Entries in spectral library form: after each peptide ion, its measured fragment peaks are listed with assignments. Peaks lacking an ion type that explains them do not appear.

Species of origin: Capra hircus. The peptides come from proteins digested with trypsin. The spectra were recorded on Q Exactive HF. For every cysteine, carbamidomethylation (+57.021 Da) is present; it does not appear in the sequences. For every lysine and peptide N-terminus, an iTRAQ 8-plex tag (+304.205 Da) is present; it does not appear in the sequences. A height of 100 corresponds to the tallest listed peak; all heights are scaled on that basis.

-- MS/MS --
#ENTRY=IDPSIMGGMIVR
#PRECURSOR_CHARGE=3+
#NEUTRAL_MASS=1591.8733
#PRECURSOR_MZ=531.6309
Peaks
• 104.053 47.2 [immonium M]
• 158.092 10.3 [y1-NH3]
• 175.120 15.6 [y1]
• 246.091 20.0 [int MGG]
• 257.161 12.3 [y2-NH3]
• 359.175 8.6 [int IMGG]
• 390.299 24.4 [a1]
• 418.293 100.0 [b1]
• 533.318 66.9 [b2]
• 575.341 13.6 [y5]
• 632.350 53.4 [y6]
• 699.391 18.2 [b4-H2O]
• 717.406 21.8 [b4]
• 763.392 36.3 [y7]
Match confidence: 0.99